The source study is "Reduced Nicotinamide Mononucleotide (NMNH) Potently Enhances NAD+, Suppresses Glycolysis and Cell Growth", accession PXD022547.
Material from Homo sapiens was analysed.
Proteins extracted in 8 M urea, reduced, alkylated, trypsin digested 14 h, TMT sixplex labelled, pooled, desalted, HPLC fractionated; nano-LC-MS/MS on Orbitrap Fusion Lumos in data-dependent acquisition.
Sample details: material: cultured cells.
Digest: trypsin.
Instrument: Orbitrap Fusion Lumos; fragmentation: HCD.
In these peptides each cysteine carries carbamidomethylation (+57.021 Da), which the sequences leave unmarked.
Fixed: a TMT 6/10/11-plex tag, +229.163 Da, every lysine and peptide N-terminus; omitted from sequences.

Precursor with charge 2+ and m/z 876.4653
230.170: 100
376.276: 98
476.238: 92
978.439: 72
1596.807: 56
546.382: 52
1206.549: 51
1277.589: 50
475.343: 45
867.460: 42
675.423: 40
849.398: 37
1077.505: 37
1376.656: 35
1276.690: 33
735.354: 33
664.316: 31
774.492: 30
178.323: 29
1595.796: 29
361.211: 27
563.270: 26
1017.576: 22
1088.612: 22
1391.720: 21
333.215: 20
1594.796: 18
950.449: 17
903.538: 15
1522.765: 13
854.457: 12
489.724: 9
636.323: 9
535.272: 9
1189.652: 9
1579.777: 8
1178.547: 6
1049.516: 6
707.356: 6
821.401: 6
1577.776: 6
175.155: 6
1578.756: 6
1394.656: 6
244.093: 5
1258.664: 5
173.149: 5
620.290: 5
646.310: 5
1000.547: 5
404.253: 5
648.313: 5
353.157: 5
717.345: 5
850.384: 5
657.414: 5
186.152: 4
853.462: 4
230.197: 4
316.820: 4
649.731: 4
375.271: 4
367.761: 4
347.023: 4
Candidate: MDSTANEVEAVK
Estimated probability: 99%
Alternative assignments: none found
PTMs: only the fixed ones; Calculated monoisotopic mass: 1750.9177 Da; Mass error: -0.9 ppm; Matched intensity: 81%; Bond coverage: 11 of 11; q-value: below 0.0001; Taxon: Homo sapiens; Measured neutral mass: 1750.916 Da
Peaks accounted for: 230.170 -> whole tag; 376.276 -> y1; 476.238 -> b2; 978.439 -> b7; 546.382 -> y3; 1206.549 -> b9; 1277.589 -> b10; 475.343 -> y2; 867.460 -> prec-18^2; 675.423 -> y4; 849.398 -> b6; 1077.505 -> b8; 1376.656 -> b11; 1276.690 -> y10; 735.354 -> b5; 664.316 -> b4; 774.492 -> y5; 361.211 -> b1; 563.270 -> b3; 1017.576 -> y7; 1088.612 -> y8; 1391.720 -> y11; 333.215 -> a1; 950.449 -> a7; 903.538 -> y6; 636.323 -> a4; 535.272 -> a3; 1189.652 -> y9; 1178.547 -> a9; 1049.516 -> a8; 707.356 -> a5; 821.401 -> a6; 244.093 -> NE internal; 646.310 -> b4-18; 1000.547 -> y7-17; 717.345 -> b5-18; 657.414 -> y4-18